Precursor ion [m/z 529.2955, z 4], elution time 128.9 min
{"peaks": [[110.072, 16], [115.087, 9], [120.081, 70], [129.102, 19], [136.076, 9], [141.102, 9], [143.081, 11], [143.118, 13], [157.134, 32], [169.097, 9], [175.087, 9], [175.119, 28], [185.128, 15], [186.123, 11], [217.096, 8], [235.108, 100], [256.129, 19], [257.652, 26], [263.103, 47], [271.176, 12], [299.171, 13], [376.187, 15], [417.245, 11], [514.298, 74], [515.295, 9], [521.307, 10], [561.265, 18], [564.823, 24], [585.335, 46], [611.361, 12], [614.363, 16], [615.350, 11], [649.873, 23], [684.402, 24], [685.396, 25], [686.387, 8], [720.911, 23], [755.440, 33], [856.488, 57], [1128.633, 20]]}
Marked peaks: AA-CO internal = 115.09; immonium F = 120.08; AP-CO internal = 141.10; AA internal = 143.08; LA-CO internal = 157.13; AP internal = 169.10; y1 = 175.12; LA internal = 185.13; a2 = 235.11; y4++ = 257.65; b2 = 263.10; LAGG internal = 299.17; b3 = 376.19; y3 = 417.25; y4 = 514.30; y9++ = 521.31; b6 = 561.27; y10++ = 564.82; y5 = 585.34; y12++ = 649.87; y6 = 684.40; y13++ = 685.40; y14++ = 720.91; y7 = 755.44; y8 = 856.49; y10 = 1128.63
Peptide: DFLAGGIAAAVSK(+57.02)TAVAPIER
Probability: 90%
PTMs: carbamidomethylation on K13
Precursor error: -0.1 ppm
Backbone bonds with an ion: 15 of 20
Source protein: ADP/ATP translocase 1 (Slc25a4, P48962)
Species: Mus musculus
Measured neutral mass: 2113.153 Da
Stretches of unproven order: D1-F2, A4-G6, A10-V11, I19-E20

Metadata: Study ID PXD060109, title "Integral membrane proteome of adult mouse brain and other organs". The sample comes from Mus musculus. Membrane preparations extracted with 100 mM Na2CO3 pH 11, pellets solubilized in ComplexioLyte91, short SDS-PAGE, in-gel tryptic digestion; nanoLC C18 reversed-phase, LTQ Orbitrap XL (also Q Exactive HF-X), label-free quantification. Experimental condition: genotype: wild type; material: heart; extract: integral membrane fraction (carbonate-extracted); time: adult. Protease for the digest: trypsin.